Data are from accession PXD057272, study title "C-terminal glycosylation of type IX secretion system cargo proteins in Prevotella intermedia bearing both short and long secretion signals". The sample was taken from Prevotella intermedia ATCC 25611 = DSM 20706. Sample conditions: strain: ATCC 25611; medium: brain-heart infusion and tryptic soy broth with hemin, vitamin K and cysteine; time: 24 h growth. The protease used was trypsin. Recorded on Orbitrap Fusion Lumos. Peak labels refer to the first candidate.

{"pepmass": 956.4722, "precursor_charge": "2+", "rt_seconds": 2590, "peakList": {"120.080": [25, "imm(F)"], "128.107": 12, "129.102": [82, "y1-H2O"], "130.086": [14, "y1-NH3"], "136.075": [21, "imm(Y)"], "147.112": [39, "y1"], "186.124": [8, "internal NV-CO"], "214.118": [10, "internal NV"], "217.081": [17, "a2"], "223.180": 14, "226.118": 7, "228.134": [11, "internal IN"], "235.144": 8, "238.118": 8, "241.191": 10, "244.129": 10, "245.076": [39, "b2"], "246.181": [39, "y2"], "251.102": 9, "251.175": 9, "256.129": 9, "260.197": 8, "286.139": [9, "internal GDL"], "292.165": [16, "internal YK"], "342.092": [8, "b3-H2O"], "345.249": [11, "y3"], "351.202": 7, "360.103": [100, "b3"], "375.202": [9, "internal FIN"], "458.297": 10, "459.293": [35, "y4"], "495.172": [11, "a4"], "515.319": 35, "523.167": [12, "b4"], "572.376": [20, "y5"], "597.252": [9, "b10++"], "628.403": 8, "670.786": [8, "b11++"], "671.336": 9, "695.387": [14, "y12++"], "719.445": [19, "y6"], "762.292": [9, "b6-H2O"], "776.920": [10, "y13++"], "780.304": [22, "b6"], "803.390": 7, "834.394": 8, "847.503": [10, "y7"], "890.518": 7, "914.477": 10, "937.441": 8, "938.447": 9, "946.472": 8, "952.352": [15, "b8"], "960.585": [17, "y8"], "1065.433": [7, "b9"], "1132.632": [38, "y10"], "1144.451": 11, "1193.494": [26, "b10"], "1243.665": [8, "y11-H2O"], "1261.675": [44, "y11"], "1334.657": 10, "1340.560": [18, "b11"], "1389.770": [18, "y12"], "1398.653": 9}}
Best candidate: DEDYKEGDLQFINVVK [confident, 99%]
PTMs: none | Molecular formula: C85H130N20O30 | Calculated mass: 1910.9262 Da | Explained intensity: 76% | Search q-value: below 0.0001 | Neutral mass: 1910.930 Da | Residues whose order the peaks leave open: D1-E2, G7-D8